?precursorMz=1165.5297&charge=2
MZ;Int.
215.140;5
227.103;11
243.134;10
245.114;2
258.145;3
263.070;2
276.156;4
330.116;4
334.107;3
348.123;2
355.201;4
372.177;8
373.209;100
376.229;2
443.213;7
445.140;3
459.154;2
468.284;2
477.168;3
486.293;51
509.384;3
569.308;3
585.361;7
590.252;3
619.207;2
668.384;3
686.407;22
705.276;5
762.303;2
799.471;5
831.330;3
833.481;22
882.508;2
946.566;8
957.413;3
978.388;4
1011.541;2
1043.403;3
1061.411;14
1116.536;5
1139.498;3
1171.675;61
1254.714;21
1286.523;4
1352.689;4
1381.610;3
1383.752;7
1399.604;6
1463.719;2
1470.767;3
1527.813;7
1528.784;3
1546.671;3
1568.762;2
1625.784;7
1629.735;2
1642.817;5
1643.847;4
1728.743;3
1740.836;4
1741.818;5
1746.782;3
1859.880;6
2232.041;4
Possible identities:
- IEEAM(ox)DGSET(ph)PQLFTVLPEK: 99%
PTMs: oxidation on M5 and phosphorylation on T10
Molecular formula: C98H157N22O39PS
Monoisotopic mass: 2329.0437 Da
Error: +0.5 ppm
Protein: Splicing factor 3B subunit 2 (SF3B2, Q13435)
Protein positions: 771-790
Protein's organism: Homo sapiens
Observed mass: 2329.045 Da
Peaks accounted for: {"y3": 373.21, "y10": 1171.68, "y4": 486.29, "y6": 686.41, "y7": 833.48, "y11-H3PO4": 1254.71, "b10-H3PO4": 1061.41, "internal PE": 227.10, "b2": 243.13, "b3": 372.18, "y8": 946.57, "y14": 1625.78, "y14-H3PO4": 1527.81, "y12-H3PO4": 1383.75, "y5": 585.36, "b4": 443.21, "b17-H3PO4": 1859.88, "b13-H3PO4": 1399.60, "b6": 705.28, "p-H3PO4++": 1116.54, "a2": 215.14, "y2": 276.16, "y3-H2O": 355.20, "b12-H3PO4": 1286.52, "y11": 1352.69, "b14-H3PO4": 1546.67, "b16-H3PO4": 1746.78, "b5": 590.25, "internal EEAM(ox)": 477.17, "y2-H2O": 258.15, "internal AM(ox)D": 334.11, "b7": 762.30, "y12-H2O": 1463.72, "internal EAM(ox)": 348.12, "y13": 1568.76, "y4-H2O": 468.28, "internal M(ox)D": 263.07}

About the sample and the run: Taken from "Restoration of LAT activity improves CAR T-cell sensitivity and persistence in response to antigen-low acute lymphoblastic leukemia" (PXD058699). This one is from Homo sapiens. Digestion was done with trypsin. Instrument: Q Exactive HF-X. The peak lists were processed by MaxQuant, which moves fragments of known charge to their 1+ m/z.